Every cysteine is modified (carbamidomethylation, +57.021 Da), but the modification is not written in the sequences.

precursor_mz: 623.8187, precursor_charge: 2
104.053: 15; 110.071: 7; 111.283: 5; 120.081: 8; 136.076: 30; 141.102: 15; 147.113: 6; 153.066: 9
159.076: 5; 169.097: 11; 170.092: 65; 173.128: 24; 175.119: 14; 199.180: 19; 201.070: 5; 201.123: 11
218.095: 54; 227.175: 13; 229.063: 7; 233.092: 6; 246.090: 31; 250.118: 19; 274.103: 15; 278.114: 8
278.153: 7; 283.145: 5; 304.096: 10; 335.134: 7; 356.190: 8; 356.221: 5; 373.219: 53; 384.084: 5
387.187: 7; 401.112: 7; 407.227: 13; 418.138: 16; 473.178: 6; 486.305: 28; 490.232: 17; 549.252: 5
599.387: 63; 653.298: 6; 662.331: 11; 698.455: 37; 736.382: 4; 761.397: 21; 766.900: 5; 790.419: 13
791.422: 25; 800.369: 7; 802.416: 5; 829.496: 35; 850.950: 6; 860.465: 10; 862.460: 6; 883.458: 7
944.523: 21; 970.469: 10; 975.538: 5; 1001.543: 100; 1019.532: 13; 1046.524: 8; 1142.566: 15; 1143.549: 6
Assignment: NMGDMVLLPTR
Posterior probability: 99%
Mods: none
Chemical formula: C52H91N15O16S2
Calculated monoisotopic mass: 1245.6210 Da
Error: +1.5 ppm
Intensity explained: 51%
Bonds covered: 8 of 10
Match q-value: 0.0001
Protein match: Galactose oxidase-like Early set domain-containing protein (AXG93_4804s1150, A0A176VMA7)
Residues: 340-350
Observed mass: 1245.623 Da
Order not fixed by the main ion series: N1-M2, P9-T10
Peak assignments:
* 104.05 = Imm-M
* 175.12 = y1
* 199.18 = int(LL-CO)
* 218.10 = a2
* 227.18 = int(LL)
* 229.06 = b2-NH3
* 246.09 = b2
* 304.10 = int(MGD)
* 356.19 = y3-NH3
* 373.22 = y3
* 401.11 = b4-NH3
* 418.14 = b4
* 486.31 = y4
* 599.39 = y5
* 698.46 = y6
* 829.50 = y7
* 944.52 = y8
* 1001.54 = y9
Likely also present: NYGLFYPDMK [z=2] - y1 147.11, b2 278.11, y2 278.15, b3 335.13, y4 490.23, y5 653.30, y6 800.37, y8 970.47

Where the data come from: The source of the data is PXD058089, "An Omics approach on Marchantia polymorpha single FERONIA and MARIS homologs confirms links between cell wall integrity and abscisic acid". The specimen is from Marchantia polymorpha. Sample details: run type: fraction series; material: thallus with rhizoids; pooled conditions: Tak-1, Tak-2, Mpfer-1, Mpmri-1; extract: strong cation exchange fractionation; fraction: SCX fraction 7. The peptides come from proteins digested with trypsin. Recorded with HCD fragmentation (instrument: Q Exactive Plus).